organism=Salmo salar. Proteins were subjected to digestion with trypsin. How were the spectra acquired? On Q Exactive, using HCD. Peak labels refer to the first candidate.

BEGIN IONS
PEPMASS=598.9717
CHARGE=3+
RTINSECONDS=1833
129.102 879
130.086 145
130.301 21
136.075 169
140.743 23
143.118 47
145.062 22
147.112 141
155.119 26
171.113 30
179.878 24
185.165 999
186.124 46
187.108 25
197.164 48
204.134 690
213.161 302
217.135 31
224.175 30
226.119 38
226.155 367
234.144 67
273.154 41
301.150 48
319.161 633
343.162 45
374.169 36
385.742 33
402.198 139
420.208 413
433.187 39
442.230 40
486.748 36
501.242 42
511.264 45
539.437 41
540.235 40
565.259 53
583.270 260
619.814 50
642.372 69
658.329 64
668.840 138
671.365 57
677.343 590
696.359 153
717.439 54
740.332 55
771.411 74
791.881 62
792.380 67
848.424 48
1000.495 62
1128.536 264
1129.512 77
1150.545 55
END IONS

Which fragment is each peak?
y1 = 147.112, y2 = 204.134, y3 = 319.161, y4 = 420.208, y5 = 583.270, y6 = 696.359, y10 = 1128.536, y12++ = 677.343, y15++ = 791.881, y16++ = 848.424, b2 = 213.161, b5 = 442.230, y1-H2O = 129.102, y1-NH3 = 130.086, y2-H2O = 186.124, y2-NH3 = 187.108, y3-H2O = 301.150, y4-H2O = 402.198, y5-H2O = 565.259, y11-H2O++ = 619.814, y12-NH3++ = 668.840, a2 = 185.165, internal LG-CO = 143.118, internal LG = 171.113, internal PK = 226.155, internal LGGD = 343.162, internal PKGNN = 511.264, internal PKGNNF = 658.329, Imm-Y = 136.075, y15++ isotope = 792.380

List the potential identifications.
#1 VLGGDPKGNNFLYTN(+0.98)GK (confident)

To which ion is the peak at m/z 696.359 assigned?
At m/z 696.359 the ion is y6, which denotes the last 6 residues (LYTNGK), charge 1+.

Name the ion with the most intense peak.
The peak at m/z 185.165 is assigned to a2, which represents the first 2 residues (VL), charge 1+, minus CO.

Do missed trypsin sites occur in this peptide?
1, after K7.

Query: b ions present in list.
b2 and b5.